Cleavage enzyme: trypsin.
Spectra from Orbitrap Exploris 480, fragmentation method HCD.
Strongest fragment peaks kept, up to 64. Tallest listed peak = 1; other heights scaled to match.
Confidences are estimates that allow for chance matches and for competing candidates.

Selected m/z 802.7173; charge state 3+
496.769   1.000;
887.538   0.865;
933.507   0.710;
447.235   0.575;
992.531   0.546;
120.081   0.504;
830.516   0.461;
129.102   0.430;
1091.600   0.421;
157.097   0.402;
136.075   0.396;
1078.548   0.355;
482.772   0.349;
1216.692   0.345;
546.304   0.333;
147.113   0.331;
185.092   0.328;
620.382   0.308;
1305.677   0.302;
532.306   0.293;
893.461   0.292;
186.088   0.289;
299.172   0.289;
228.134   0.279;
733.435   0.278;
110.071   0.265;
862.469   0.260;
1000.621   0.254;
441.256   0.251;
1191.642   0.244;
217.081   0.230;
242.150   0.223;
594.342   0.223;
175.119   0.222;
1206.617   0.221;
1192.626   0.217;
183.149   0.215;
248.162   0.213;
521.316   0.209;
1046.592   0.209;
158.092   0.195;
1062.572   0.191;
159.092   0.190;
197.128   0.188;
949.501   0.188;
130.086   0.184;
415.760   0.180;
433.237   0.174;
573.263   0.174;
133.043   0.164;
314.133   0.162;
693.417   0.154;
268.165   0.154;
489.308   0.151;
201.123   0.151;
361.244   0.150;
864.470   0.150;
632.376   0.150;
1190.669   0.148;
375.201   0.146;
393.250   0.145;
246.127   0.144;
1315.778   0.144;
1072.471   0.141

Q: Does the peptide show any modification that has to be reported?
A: Yes. Modification(s): carbamidomethylation on C12.

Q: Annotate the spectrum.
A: 147.113 y(1) +K; 248.162 y(2) +T; 361.244 y(3) +I; 489.308 y(4) +Q; 733.435 y(6) +ML; 862.469 y(7) +E; 933.507 y(8) +A; 1046.592 y(9) +I; 1206.617 y(10) +C[+57.0215]; 185.092 b(2) +SP; 314.133 b(3) +E; 1072.471 b(10); 129.102 y(1)-18; 130.086 y(1)-17; 157.097 a(2); 133.043 C(cam) immonium

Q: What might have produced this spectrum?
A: SPEEDGKDTLQC[+57.0215]IAEMLQITK (confidence 90%)
Likely also present: VPFIHVGNQVVSELGPIVQFVK/3 at m/z 802.79, with 197.128 b(2); 393.250 y(3); 594.342 b(5); 830.516 y(7); 864.470 b(8); 887.538 y(8); 992.531 b(9); 1000.621 y(9); 1091.600 b(10); 1190.669 b(11); 1216.692 y(11)